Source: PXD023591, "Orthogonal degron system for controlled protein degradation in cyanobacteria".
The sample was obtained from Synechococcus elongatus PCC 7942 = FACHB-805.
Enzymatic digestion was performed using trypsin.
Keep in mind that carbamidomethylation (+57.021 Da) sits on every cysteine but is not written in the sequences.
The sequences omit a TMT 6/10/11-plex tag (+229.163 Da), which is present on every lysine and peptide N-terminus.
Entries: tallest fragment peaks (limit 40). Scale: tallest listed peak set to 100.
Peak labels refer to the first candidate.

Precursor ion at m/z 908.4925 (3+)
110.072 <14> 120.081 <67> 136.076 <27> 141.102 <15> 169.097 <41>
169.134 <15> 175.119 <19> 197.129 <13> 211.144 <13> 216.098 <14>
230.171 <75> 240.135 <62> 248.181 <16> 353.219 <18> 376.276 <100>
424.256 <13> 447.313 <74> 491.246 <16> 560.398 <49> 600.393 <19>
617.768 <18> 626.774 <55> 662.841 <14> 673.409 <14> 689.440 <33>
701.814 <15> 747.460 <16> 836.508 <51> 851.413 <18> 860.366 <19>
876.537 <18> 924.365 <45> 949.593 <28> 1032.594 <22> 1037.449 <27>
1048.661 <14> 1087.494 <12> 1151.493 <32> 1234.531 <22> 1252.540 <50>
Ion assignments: 120.081 = immonium F | 141.102 = internal-PA-28 | 169.097 = internal-PA | 216.098 = internal-NT | 230.171 = whole tag | 240.135 = internal-PAA | 353.219 = internal-PAAL | 376.276 = y1 | 424.256 = internal-PAALA | 447.313 = y2 | 560.398 = y3 | 689.440 = y4 | 836.508 = y5 | 860.366 = b6-64 | 924.365 = b6 | 949.593 = y6 | 1037.449 = b7 | 1048.661 = y7 | 1087.494 = b8-64 | 1151.493 = b8 | 1234.531 = b9-18 | 1252.540 = b9
Sequence: MAM(+15.99)DDDLNTPAALAVLFELAK
Match confidence: 50%
Could also be: M(+15.99)AMDDDLNTPAALAVLFELAK 40%
The peaks do not settle the modification site.
Neutral mass: 2722.456 Da